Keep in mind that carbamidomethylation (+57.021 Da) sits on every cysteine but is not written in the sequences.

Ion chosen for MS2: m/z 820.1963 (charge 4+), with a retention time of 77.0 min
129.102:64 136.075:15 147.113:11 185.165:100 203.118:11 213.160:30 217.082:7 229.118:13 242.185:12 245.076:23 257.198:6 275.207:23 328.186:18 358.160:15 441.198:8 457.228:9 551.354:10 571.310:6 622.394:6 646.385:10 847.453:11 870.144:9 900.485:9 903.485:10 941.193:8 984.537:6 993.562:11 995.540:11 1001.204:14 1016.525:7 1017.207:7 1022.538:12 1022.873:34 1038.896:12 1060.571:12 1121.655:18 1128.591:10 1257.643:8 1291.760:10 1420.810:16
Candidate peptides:
* VLDELTLARTDLEM[+15.9949]QIEGLKEELAYLKK, 90%
Mods: oxidation on M14 | Molecular formula: C145H245N35O48S | Theoretical neutral mass: 3276.7527 Da | Precursor error: +1.0 ppm | Share of listed intensity explained: 77% | Source protein: Keratin, type I cytoskeletal 19 (KRT19, P08727) | Organism: Homo sapiens | Observed mass: 3276.756 Da | Residues whose order the peaks leave open: V1-L2, T6-I16, G18-L19, E21-L23, Y25-L26
Fragment matches: y1-H2O = 129.102; imm(Y) = 136.075; y1 = 147.113; a2 = 185.165; b2 = 213.160; int. TD = 217.082; int. LD = 229.118; int. LK = 242.185; int. DE = 245.076; y2-H2O = 257.198; y2 = 275.207; b3 = 328.186; int. LDE = 358.160; b4 = 457.228; y4 = 551.354; y5 = 622.394; y11++ = 646.385; y23+++ = 903.485; y8 = 993.562; y26+++ = 1022.538; y26+++ isotope = 1022.873; y9 = 1121.655; y11 = 1291.760; y12 = 1420.810

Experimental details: The origin of the sample is Homo sapiens. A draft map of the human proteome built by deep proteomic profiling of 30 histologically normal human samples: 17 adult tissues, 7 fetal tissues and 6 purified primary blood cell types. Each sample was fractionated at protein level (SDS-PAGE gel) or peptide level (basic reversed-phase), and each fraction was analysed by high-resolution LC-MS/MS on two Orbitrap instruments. Experimental condition: clinical group: histologically normal; time: fetal; material: ovary; extract: basic reversed-phase peptide fractionation; method: basic reversed-phase fractionation, LTQ Orbitrap Elite; fraction: 01. Proteolysis was carried out with trypsin. MS/MS fragmentation: HCD.